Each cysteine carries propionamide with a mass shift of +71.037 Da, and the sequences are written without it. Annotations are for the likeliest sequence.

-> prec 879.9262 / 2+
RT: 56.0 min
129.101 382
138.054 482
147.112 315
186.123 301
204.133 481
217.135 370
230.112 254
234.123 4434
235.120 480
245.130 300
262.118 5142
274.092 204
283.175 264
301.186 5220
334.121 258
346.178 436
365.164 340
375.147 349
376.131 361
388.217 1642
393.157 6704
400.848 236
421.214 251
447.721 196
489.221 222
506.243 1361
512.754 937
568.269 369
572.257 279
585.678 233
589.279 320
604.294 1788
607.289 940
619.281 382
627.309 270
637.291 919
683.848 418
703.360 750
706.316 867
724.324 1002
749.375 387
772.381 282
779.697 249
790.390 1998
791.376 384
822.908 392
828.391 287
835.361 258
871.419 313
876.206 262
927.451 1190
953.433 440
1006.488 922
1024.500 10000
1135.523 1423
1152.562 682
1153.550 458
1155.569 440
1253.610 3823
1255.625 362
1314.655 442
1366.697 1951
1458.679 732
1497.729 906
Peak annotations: y1-H2O = 129.101, y1 = 147.112, y2-H2O = 186.123, y2 = 204.133, internal-ML-CO = 217.135, internal-TQ = 230.112, a2 = 234.123, internal-PH = 235.120, internal-ML = 245.130, b2 = 262.118, y3-H2O = 283.175, y3 = 301.186, internal-MLT = 346.178, a3 = 365.164, b3-H2O = 375.147, b3-NH3 = 376.131, y4 = 388.217, b3 = 393.157, b4-NH3 = 489.221, b4 = 506.243, y10++ = 512.754, y11-NH3++ = 568.269, b5-H2O = 589.279, y6 = 604.294, b5 = 607.289, y12++ = 627.309, internal-PHSVSE = 637.291, y13++ = 683.848, y7 = 703.360, y14++ = 749.375, y8-H2O = 772.381, y8 = 790.390, y15++ = 822.908, prec-NH3++ = 871.419, y9 = 927.451, y10-H2O = 1006.488, y10 = 1024.500, y11-NH3 = 1135.523, y11 = 1152.562, b10 = 1155.569, y12 = 1253.610, y13 = 1366.697, b13 = 1458.679, y14 = 1497.729
Call: NFMLTQPHSVSESPGK
Reliability: 0.99
Modified residues: none
Elemental formula: C76H119N21O25S
Share of listed intensity explained: 89%
Backbone bonds with an ion: 14 of 15
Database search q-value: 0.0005
Protein: Immunoglobulin lambda variable 6-57 (IGLV6-57, P01721)
Position in protein: 20-35
Protein's organism: Homo sapiens
Neutral mass: 1757.838 Da
Termini: one end was not made by the enzyme
Residues the ladder does not order: S11-E12

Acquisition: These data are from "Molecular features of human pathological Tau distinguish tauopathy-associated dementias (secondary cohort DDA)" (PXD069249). Origin (species): Homo sapiens. Experimental condition: material: brain tissue, Brodmann area 39; extract: sarkosyl-insoluble fraction; clinical group: progressive supranuclear palsy. For digestion, trypsin was used. Acquired on Q Exactive HF with HCD.